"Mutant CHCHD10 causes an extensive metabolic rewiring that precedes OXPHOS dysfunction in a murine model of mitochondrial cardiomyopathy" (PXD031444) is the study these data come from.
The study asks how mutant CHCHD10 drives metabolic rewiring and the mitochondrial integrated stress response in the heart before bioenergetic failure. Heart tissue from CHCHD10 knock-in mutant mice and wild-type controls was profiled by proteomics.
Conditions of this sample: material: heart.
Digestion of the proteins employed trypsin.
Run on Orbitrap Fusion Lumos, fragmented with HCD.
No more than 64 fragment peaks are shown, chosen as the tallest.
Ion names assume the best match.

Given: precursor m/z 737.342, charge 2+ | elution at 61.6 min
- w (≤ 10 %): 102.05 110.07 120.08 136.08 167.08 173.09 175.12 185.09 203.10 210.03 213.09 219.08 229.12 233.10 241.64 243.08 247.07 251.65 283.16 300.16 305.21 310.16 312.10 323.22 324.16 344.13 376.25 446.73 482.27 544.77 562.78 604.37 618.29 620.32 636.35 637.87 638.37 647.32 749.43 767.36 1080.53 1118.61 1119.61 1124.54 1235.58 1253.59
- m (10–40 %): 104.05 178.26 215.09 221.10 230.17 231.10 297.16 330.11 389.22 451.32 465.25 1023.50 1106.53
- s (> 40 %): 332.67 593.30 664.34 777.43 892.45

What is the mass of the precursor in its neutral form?
Applying (m/z − 1.00728) × 2 yields 1472.669 Da.

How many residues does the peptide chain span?
Its length is 10 residues.

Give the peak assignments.
y2 at 221.10 | b1 at 465.25 | b2 at 593.30 | b3 at 664.34 | b4 at 777.43 | b5 at 892.45 | b6 at 1023.50 | b7 at 1124.54 | b8 at 1253.59 | b3-NH3 at 647.32 | b7-H2O at 1106.53 | b8-H2O at 1235.58 | a3 at 636.35 | a4 at 749.43 | internal TE-CO at 203.10 | internal TE-H2O at 213.09 | internal MT-H2O at 215.09 | internal DM-CO at 219.08 | internal LD at 229.12 | internal TE at 231.10 | internal MT at 233.10 | internal DM at 247.07 | internal ALD at 300.16 | E immonium at 102.05 | M immonium at 104.05 | whole tag at 305.21

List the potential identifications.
{"[TMTpro]-C[Carbamidomethyl]QALDMTEMA": "very high"}

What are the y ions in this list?
y2.

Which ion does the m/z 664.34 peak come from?
At m/z 664.34: b3, corresponding to the first 3 residues (CQA), charge 1+.

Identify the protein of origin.
Kininogen-1 (Kng1, O08677), residues 369 to 378.